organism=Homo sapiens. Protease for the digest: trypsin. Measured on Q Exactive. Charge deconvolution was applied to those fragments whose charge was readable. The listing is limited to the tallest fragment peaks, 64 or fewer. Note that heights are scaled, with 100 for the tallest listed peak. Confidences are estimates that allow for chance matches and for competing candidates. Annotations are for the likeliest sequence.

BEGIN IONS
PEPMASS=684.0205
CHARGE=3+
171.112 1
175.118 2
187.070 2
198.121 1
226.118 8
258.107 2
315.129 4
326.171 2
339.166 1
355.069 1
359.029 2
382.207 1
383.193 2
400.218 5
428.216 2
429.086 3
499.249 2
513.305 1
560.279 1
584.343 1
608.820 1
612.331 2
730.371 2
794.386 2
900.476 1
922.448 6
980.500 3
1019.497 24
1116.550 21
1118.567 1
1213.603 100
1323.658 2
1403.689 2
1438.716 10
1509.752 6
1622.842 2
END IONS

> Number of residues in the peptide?
Residue count: 19.

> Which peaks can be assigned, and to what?
171.11  int. GI
175.12  y1
187.07  int. EG
198.12  int. PQ-CO
226.12  int. PQ
258.11  b3
315.13  b4
400.22  a5
428.22  b5
584.34  a7
612.33  b7
922.45  y7
1019.50  y8
1116.55  y9
1213.60  y10
1323.66  y11-H2O
1438.72  y12
1509.75  y13
1622.84  y14

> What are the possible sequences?
GAEGILAPQPPPPQQHQER (prob. 98%)

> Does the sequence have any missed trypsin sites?
Count: 0.

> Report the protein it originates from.
Ataxin-2-like protein (ATXN2L, Q8WWM7), residues 72 to 90.